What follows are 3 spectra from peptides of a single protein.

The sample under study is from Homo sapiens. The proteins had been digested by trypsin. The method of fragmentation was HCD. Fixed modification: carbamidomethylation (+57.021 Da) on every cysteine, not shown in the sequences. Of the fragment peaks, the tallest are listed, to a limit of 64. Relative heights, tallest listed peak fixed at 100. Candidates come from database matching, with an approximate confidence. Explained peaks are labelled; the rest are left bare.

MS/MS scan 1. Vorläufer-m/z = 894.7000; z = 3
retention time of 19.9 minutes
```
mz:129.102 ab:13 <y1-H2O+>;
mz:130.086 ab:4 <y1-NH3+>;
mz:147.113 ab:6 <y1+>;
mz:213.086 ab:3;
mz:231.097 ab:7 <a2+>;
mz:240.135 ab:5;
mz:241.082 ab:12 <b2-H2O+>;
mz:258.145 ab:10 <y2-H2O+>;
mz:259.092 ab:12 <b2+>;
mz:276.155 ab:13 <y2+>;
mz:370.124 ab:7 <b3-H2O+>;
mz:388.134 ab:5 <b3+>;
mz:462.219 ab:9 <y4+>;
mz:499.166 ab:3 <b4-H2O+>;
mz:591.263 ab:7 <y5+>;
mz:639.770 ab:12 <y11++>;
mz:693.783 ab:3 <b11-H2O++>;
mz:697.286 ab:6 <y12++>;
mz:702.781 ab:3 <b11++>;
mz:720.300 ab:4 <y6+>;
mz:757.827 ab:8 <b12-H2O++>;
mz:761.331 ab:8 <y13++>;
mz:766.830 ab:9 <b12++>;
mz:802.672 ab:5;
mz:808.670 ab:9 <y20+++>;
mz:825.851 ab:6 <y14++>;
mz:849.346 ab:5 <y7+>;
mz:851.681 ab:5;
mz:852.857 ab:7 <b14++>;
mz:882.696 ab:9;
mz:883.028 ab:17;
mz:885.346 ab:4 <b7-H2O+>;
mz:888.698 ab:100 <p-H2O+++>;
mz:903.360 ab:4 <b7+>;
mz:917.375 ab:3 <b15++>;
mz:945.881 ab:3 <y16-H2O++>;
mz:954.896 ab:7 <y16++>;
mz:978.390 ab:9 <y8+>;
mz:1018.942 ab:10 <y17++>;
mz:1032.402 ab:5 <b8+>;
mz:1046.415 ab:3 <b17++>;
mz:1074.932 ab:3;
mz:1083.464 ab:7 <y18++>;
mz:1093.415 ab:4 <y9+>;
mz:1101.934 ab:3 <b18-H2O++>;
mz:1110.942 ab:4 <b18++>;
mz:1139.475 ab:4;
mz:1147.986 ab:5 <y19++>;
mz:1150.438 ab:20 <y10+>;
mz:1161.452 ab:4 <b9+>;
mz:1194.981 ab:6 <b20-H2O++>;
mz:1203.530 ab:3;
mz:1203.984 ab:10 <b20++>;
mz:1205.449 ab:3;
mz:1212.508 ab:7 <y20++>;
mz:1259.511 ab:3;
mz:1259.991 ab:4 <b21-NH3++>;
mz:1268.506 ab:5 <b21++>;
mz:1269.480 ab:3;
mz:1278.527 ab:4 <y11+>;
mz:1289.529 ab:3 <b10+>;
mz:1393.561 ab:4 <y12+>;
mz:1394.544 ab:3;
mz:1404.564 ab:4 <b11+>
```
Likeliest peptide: EEEEEKEEEKDKGDEEEEGEEK
Assignment confidence: 99%

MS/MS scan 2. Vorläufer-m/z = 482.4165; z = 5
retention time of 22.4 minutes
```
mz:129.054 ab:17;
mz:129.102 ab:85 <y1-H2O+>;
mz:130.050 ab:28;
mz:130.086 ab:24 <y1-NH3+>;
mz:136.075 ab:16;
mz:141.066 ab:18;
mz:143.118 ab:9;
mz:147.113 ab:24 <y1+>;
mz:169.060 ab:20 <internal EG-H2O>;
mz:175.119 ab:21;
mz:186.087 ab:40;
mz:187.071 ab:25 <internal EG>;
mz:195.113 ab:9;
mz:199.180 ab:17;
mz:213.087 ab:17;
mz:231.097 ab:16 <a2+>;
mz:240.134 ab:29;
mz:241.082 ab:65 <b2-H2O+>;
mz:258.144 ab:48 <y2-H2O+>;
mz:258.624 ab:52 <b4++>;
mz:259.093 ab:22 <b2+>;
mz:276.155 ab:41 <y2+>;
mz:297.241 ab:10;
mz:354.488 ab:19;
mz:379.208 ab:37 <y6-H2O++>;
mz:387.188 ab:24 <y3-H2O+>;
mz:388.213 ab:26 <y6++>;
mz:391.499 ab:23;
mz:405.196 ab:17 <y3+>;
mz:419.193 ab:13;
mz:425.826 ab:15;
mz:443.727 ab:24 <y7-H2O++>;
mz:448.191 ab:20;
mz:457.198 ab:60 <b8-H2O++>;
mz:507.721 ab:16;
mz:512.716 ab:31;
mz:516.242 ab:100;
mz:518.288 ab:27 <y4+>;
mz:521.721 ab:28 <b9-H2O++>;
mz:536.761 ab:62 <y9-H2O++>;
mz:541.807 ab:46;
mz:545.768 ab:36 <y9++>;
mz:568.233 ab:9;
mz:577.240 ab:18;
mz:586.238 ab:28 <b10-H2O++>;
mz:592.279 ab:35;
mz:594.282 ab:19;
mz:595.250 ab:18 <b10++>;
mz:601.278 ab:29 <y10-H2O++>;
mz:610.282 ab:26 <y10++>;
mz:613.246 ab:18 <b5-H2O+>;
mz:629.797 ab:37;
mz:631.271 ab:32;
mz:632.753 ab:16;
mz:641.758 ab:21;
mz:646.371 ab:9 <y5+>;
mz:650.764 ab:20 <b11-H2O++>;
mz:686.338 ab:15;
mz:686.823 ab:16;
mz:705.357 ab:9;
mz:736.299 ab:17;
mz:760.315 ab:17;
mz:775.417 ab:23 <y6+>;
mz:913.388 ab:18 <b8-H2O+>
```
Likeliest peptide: EEEKDKGDEEEEGEEKLEEK
Assignment confidence: 99%

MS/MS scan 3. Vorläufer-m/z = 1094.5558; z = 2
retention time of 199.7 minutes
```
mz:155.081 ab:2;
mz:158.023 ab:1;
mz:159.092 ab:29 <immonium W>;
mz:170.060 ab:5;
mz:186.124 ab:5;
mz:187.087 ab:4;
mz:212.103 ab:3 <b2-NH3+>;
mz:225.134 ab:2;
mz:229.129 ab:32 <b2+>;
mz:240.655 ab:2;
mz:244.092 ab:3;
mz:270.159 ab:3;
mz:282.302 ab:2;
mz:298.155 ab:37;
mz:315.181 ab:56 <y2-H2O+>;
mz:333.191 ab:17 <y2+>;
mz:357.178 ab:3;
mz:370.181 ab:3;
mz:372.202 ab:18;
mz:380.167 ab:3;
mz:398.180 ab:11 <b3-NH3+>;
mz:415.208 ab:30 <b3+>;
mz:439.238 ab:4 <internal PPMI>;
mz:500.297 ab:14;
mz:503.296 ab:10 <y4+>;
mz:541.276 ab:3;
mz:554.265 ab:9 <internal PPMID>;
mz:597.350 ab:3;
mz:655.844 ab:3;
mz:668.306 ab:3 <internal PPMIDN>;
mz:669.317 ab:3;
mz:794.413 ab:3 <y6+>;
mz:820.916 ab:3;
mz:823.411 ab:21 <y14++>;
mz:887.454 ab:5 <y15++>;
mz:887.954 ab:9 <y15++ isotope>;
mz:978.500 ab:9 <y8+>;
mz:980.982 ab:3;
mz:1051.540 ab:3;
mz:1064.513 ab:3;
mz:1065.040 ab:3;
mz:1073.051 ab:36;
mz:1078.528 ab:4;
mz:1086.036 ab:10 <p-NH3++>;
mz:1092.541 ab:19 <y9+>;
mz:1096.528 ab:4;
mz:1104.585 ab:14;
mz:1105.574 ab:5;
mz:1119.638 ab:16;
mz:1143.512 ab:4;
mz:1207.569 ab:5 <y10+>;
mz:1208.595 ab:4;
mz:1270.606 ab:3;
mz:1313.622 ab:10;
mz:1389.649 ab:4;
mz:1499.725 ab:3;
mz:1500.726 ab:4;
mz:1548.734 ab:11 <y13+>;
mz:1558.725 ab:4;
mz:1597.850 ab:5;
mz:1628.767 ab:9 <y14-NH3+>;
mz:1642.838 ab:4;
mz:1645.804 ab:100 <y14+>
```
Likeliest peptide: [Carbamyl]-GKWKPPMIDNPSYQGIWK
Assignment confidence: 99%

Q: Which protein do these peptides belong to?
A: Calnexin (CANX, P27824).

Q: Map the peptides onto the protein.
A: GKWKPPMIDNPSYQGIWK (381-398), EEEEEKEEEKDKGDEEEEGEEK (526-547), EEEKDKGDEEEEGEEKLEEK (532-551).

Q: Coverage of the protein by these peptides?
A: 44 out of 592 residues (7%).